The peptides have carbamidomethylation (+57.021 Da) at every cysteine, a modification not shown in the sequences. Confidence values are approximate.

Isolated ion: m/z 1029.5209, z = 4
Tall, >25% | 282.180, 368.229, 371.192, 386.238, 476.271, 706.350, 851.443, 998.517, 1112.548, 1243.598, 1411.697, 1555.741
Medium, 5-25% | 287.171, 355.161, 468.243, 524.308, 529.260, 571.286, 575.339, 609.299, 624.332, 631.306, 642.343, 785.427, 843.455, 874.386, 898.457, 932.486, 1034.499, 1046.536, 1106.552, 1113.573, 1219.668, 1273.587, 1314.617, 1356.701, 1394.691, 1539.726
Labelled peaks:
| m/z | ion |
|---|---|
| 476.271 | y4 |
| 575.339 | y5 +V |
| 851.443 | y7 +FE |
| 998.517 | y8 +F |
| 1112.548 | y9 +N |
| 1243.598 | y10 +M |
| 1411.697 | y12 +PA |
| 706.350 | y12(2+) |
| 1555.741 | y14 +GS |
| 371.192 | b3 +IEQ |
| 642.343 | b6 +IGT |
| 624.332 | b6-H2O |
| 355.161 | internal-PQE |
| 468.243 | internal-PQEL |
| 631.306 | internal-PQELY |
Sequence: IEQIGTPQELYNEPANKFVAGFIGSPAMNFFEVTVEK (confidence 90%)
Modified residues: none | Formula: C189H284N44O57S | Theoretical neutral mass: 4114.0398 Da | From protein: Sn-glycerol-3-phosphate ABC transporter ATP-binding protein UgpC (ugpC, A0AAX1K3J9) | Location: 224-260 | Order not fixed by the main ion series: I1-Q3, I4-T6, P7-I23, G24-S25, P26-A27, F31-E32, T34-K37

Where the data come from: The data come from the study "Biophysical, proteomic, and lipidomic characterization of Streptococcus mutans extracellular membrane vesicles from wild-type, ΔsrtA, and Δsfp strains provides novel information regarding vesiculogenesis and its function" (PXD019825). Source species: Streptococcus mutans serotype C. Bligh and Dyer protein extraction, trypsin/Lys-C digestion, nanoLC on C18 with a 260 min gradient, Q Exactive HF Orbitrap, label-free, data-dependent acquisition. Conditions of this sample: material: cytoplasmic membrane; medium: Terleckyj defined medium; genotype: srtA deletion. Protease for the digest: trypsin. Spectrometer: Q Exactive HF.